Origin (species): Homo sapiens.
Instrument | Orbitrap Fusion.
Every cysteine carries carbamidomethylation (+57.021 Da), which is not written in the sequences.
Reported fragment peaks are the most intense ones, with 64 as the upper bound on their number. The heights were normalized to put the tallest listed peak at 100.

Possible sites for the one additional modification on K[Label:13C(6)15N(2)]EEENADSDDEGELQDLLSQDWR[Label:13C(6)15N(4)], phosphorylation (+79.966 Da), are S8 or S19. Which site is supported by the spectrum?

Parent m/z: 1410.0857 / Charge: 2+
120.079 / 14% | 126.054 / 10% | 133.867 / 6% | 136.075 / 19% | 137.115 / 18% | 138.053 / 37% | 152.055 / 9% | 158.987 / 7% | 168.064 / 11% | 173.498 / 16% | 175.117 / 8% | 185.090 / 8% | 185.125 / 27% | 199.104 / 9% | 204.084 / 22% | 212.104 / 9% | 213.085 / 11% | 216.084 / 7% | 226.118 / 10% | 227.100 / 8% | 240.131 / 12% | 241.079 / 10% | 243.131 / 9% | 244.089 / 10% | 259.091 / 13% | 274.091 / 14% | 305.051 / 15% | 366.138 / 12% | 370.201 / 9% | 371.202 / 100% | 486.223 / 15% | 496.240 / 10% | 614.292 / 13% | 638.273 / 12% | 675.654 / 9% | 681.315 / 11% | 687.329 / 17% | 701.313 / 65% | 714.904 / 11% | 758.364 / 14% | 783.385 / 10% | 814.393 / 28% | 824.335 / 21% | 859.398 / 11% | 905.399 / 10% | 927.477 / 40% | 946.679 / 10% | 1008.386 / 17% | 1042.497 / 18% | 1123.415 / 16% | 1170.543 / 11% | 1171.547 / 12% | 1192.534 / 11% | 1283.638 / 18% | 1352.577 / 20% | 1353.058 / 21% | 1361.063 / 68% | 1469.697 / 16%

Site: S8. Peptide: K[Label:13C(6)15N(2)]EEENADS[Phospho]DDEGELQDLLSQDWR[Label:13C(6)15N(4)]. Agreement with y5+ at 701.313, y6+ at 814.393 and y7+ at 927.477 is found for S8 but not for S19.

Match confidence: 0.99
Peak annotations: 185.125: y1+, 371.202: y2+, 486.223: y3+, 701.313: y5+, 814.393: y6+, 927.477: y7+, 1042.497: y8+, 1170.543: y9+, 1283.638: y10+, 1469.697: y12+, 638.273: b5+, 824.335: b7+, 1008.386: b9-H3PO4+, 1123.415: b10-H3PO4+, 1361.063: precursor-H3PO4++, 241.079: internal EE-H2O, 243.131: internal EL, 244.089: internal EN, 259.091: internal EE, 1171.547: y9+ M+1